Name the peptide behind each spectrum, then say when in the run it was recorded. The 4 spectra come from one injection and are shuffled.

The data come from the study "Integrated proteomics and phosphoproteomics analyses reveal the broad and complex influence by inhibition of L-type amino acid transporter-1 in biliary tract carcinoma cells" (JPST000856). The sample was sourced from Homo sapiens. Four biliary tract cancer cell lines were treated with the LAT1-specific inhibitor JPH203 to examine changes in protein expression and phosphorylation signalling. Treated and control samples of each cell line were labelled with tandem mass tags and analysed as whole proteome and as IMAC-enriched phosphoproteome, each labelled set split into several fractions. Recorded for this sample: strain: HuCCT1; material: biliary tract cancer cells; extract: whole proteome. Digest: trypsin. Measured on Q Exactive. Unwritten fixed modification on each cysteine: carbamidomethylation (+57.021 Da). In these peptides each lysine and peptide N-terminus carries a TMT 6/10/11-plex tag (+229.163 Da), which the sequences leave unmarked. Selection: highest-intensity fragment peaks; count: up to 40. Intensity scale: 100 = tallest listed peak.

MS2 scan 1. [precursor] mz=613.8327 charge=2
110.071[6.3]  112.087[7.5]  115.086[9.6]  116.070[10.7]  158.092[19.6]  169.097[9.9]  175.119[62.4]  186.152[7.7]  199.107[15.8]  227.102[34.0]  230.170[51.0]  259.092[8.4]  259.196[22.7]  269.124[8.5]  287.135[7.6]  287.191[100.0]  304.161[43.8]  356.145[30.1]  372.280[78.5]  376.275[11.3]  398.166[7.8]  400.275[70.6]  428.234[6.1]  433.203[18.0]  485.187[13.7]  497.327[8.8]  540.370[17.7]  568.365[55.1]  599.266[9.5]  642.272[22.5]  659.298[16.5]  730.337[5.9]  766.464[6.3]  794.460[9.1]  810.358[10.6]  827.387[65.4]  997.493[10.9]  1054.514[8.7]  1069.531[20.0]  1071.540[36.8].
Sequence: GIPAPEEER
P(correct): 0.99
Other candidates: none in contention
Annotated peaks:
- immonium R-17, 112.087
- y1-17, 158.092
- int. PA, 169.097
- y1, 175.119
- int. PE-28, 199.107
- int. PE, 227.102
- whole tag, 230.170
- int. EE, 259.092
- a1, 259.196
- y2-17, 287.135
- b1, 287.191
- y2, 304.161
- int. PEE, 356.145
- a2, 372.280
- b2, 400.275
- y3, 433.203
- int. PEEE, 485.187
- b3, 497.327
- a4, 540.370
- b4, 568.365
- y5-17, 642.272
- y5, 659.298
- y6, 730.337
- a6, 766.464
- b6, 794.460
- y7-17, 810.358
- y7, 827.387
Retention time: 61.7 min

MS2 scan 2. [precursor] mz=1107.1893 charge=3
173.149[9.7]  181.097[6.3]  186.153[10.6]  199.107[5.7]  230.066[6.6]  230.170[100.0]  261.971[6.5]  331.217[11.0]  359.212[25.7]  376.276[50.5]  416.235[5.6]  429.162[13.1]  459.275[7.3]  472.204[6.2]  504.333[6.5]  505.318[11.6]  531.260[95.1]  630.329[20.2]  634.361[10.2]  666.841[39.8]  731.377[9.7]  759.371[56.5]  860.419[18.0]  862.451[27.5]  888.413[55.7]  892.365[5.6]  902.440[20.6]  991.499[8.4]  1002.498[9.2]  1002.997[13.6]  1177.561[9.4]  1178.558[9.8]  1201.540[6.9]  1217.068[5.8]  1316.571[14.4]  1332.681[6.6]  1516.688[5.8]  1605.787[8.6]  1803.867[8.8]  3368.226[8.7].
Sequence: EGDVEEPTDDSLPTTGDAGGREPMEEK
P(correct): 0.99
Other candidates: none in contention
Annotated peaks:
- int. PT-18, 181.097
- int. PT, 199.107
- whole tag, 230.170
- a1, 331.217
- b1, 359.212
- y1, 376.276
- b2, 416.235
- int. PTDD, 429.162
- int. PTTGD, 472.204
- y2, 505.318
- b3, 531.260
- b4, 630.329
- y3, 634.361
- y10^2, 666.841
- a5, 731.377
- b5, 759.371
- a6, 860.419
- y5, 862.451
- b6, 888.413
- y15^2, 902.440
- y6, 991.499
- y17^2, 1002.498
- y17^2 isotope, 1002.997
- b9, 1201.540
- b10, 1316.571
- y10, 1332.681
- b12, 1516.688
- y13, 1605.787
- y15, 1803.867
Retention time: 86.6 min

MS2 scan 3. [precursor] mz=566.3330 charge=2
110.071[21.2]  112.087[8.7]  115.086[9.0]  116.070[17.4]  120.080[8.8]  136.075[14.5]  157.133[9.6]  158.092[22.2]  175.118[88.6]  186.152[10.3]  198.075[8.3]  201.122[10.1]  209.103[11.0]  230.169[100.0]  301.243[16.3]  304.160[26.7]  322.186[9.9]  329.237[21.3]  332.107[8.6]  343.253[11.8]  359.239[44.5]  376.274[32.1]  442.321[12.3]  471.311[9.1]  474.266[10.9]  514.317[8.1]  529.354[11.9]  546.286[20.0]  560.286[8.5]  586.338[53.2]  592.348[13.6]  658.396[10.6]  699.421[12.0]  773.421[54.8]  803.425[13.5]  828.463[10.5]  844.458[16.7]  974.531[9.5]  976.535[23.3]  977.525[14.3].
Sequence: VLSEDAIR
P(correct): 0.99
Other candidates: none in contention
Annotated peaks:
- immonium R-17, 112.087
- y1-17, 158.092
- y1, 175.118
- whole tag, 230.169
- a1, 301.243
- b1, 329.237
- int. SED, 332.107
- y3, 359.239
- b2, 442.321
- y4, 474.266
- b3, 529.354
- b4, 658.396
- b5, 773.421
- y7, 803.425
- b6, 844.458
Retention time: 76.8 min

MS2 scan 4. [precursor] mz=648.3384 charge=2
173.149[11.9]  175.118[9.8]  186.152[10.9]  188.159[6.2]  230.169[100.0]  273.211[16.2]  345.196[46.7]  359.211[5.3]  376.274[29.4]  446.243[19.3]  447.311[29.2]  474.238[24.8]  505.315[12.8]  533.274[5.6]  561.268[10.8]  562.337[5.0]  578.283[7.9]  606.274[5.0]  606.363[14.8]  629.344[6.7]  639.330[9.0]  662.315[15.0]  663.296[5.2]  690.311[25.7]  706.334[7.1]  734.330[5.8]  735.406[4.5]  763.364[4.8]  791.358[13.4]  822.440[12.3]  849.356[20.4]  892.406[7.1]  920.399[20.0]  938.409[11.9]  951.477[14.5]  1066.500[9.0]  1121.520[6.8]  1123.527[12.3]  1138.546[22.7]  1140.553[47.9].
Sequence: DESETEK
P(correct): 0.99
Other candidates: none in contention
Annotated peaks:
- whole tag, 230.169
- b1, 345.196
- y1, 376.274
- a2, 446.243
- b2, 474.238
- y2, 505.315
- a3, 533.274
- b3, 561.268
- y3, 606.363
- p-18^2, 639.330
- a4, 662.315
- b4, 690.311
- y4, 735.406
- a5, 763.364
- b5, 791.358
- y5, 822.440
- a6, 892.406
- b6, 920.399
- y6, 951.477
Retention time: 44.7 min